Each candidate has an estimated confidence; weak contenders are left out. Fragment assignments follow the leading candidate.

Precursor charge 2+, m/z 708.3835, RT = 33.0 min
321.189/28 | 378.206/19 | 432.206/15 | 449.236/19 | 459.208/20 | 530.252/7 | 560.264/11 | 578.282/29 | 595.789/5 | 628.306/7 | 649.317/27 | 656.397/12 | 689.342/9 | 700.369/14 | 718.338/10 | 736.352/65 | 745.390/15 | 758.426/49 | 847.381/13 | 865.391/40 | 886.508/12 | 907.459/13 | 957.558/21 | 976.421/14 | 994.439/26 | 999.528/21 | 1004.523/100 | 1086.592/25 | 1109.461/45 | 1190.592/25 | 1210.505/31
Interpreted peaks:
m/z 758.43: y6
m/z 886.51: y7
m/z 957.56: y8
m/z 1086.59: y9
m/z 459.21: b4
m/z 530.25: b5
m/z 378.21: b7++
First choice: S(fo)TLEAKPWISQK
Estimated confidence: 20%
Could also be: (fo)-STLEAKPWISQK - 10%; ST(fo)LEAKPWISQK - 10%; anything else - 60%
The site of the modification is ambiguous.

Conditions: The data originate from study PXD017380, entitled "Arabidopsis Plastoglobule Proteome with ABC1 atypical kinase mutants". Sampled organism(s): Arabidopsis thaliana. Recorded for this sample: strain: Col-0; time: 2.5 weeks growth; medium: soil, 16 hour photoperiod. Digestion was done with trypsin. Mass spectrometer: Q Exactive.